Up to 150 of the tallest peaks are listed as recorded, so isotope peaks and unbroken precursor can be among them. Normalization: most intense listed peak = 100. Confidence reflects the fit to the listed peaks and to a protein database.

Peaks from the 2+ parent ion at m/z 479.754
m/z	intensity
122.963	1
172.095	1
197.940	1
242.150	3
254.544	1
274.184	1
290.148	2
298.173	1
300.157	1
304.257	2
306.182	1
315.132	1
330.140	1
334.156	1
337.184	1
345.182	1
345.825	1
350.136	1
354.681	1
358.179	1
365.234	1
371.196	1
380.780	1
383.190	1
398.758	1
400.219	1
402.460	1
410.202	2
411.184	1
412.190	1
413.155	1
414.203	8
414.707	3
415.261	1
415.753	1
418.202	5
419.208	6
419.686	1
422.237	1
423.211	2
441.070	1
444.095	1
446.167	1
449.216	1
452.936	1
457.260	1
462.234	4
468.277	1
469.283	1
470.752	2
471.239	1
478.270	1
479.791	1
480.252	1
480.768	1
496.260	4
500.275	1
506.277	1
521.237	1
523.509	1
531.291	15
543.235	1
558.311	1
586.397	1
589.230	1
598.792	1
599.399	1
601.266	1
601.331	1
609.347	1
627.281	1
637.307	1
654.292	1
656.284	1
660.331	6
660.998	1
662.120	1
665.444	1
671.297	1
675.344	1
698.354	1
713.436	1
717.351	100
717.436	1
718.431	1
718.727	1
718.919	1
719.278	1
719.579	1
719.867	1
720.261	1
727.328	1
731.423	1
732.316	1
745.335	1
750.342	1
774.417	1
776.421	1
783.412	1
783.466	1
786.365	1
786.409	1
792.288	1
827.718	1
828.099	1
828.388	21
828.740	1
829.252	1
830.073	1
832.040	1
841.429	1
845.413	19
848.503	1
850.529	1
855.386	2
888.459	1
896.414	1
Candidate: LQGELQDR, confident
Chemical formula: C39H67N13O15; Calculated mass: 957.4880 Da; Matched intensity: 69%; Cleavages seen: 6 of 7; Protein match: Nucleolar RNA helicase 2 (DDX21, A0A8D1LWS8); Position in protein: 249-256; Species: Sus scrofa; Neutral mass: 957.493 Da
Fragment ions:
m/z 242.150: b(2)
m/z 290.148: y(2)
m/z 300.157: internal-GEL
m/z 315.132: internal-QGE
m/z 410.202: b(4)-H2O
m/z 411.184: b(4)-NH3
m/z 414.203: y(7)-H2O++
m/z 414.707: y(7)-H2O++ isotope
m/z 418.202: y(3)
m/z 423.211: y(7)++
m/z 470.752: p-H2O++
m/z 471.239: p-NH3++
m/z 531.291: y(4)
m/z 660.331: y(5)
m/z 717.351: y(6)
m/z 828.388: y(7)-NH3
m/z 845.413: y(7)

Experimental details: Sample source (organism): Sus scrofa domesticus. Experimental condition: strain: WSL (wild boar lung cell line); material: cells; genotype: overexpression of ASFV pI73R-GFP. For digestion, trypsin was used. Analysis was carried out on timsTOF Pro.